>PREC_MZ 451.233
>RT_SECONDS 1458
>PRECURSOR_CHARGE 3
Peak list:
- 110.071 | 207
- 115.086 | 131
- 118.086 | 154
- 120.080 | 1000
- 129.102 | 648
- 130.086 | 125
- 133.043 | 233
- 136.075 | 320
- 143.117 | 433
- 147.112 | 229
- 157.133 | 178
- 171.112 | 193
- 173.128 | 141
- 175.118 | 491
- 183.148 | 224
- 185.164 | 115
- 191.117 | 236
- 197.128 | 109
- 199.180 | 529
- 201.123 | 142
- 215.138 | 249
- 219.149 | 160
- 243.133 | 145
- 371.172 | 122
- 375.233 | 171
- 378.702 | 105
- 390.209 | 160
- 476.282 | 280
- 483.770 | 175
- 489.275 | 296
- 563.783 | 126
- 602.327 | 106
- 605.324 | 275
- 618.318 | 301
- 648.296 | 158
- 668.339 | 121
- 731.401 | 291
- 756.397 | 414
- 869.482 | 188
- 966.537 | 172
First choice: AFDKDAVETSLR
Certainty: 0.90
Also possible: n/a
Mods: none
Chemical formula: C58H94N16O21
Share of listed intensity explained: 27%
Bonds covered: 5 of 11
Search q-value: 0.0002
Stretches of unproven order: A1-A6, S10-L11
Assignments: 120.08 (immonium F) | 175.12 (y1) | 191.12 (a2) | 375.23 (y3) | 476.28 (y4) | 605.32 (y5) | 648.30 (b6)

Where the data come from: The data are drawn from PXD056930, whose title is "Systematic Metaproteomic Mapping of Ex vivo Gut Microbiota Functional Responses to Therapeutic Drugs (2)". Experimental condition: organism: human gut metagenome; material: feces (ex vivo cultured gut microbiota). Digestion protease: trypsin. Tandem mass spectra were obtained on Orbitrap Exploris 480 by means of HCD fragmentation.